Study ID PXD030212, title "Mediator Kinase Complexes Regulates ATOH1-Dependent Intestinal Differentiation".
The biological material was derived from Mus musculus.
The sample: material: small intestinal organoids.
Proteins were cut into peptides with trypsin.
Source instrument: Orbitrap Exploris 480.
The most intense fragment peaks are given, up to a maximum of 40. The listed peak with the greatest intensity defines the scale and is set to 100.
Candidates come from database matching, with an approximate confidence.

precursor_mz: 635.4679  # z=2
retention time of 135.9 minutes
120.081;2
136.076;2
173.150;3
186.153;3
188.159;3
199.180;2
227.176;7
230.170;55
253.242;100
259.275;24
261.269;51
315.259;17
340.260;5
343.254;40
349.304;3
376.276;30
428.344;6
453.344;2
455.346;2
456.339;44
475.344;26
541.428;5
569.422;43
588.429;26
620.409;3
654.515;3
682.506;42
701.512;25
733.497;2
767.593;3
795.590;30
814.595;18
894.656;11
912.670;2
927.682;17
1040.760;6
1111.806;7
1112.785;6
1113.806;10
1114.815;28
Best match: (+229.16)-LLLLLVK(+229.16) (99%)
PTMs: a TMT 6/10/11-plex tag on the N-terminus and a TMT 6/10/11-plex tag on K7 | Elemental formula: C57[13C]8H118N10[15N]2O12 | Precursor error: +0.9 ppm | Explained intensity: 64% | Cleavages seen: 6 of 6 | Order not shown by the fragments: none
Peak annotations: 199.180 -> int LL-28, 227.176 -> int LL, 230.170 -> whole tag, 315.259 -> a(1), 340.260 -> int LLL, 343.254 -> b(1), 376.276 -> y(1), 428.344 -> a(2), 453.344 -> int LLLL, 456.339 -> b(2), 475.344 -> y(2), 541.428 -> a(3), 569.422 -> b(3), 588.429 -> y(3), 654.515 -> a(4), 682.506 -> b(4), 701.512 -> y(4), 767.593 -> a(5), 795.590 -> b(5), 814.595 -> y(5), 894.656 -> b(6), 927.682 -> y(6)